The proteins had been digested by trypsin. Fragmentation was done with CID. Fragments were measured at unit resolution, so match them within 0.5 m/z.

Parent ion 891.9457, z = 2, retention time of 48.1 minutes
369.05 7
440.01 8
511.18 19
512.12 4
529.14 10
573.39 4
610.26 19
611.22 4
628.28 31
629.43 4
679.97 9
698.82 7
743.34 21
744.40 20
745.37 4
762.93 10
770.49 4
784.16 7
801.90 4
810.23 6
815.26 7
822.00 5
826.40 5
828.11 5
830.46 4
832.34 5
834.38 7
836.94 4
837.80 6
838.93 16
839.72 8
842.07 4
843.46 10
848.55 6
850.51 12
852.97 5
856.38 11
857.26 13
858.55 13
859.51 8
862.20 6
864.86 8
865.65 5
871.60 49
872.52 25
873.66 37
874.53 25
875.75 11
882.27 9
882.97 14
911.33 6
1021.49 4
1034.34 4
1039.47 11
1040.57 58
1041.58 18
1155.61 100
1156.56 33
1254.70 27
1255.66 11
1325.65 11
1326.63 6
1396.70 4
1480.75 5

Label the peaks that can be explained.
744.40 y_8, 872.52 y_10 +GA, 1040.57 y_12 +PA, 1155.61 y_13 +D, 1254.70 y_14 +V, 1325.65 y_15 +A, 1396.70 y_16 +A, 698.82 y_16 2+, 762.93 y_17 2+ +Q, 529.14 b_5, 628.28 b_6 +V, 743.34 b_7 +D, 911.33 b_9 +PA, 1039.47 b_11 +GA, 1480.75 b_16, 369.05 b_3-H2O, 511.18 b_5-H2O, 610.26 b_6-H2O, 1021.49 b_11-H2O, 882.97 precursor-H2O 2+, 629.43 b_6 13C, 745.37 y_8 13C, 1041.58 y_12 13C, 1156.56 y_13 13C, 1255.66 y_14 13C, 1326.63 y_15 13C

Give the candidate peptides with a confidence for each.
1. EEQAAVDPAGAGEIAAGVK | almost certain, 99%

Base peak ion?
The peak at m/z 1155.61 comes from y_13, that is, the last 13 residues (DPAGAGEIAAGVK), charge 1+.

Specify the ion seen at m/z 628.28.
m/z 628.28, ion b_6, the first 6 residues (EEQAAV), charge 1+.

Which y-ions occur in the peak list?
y8, y10, y12, y13, y14, y15, y16 and y17.

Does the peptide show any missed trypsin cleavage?
None were missed.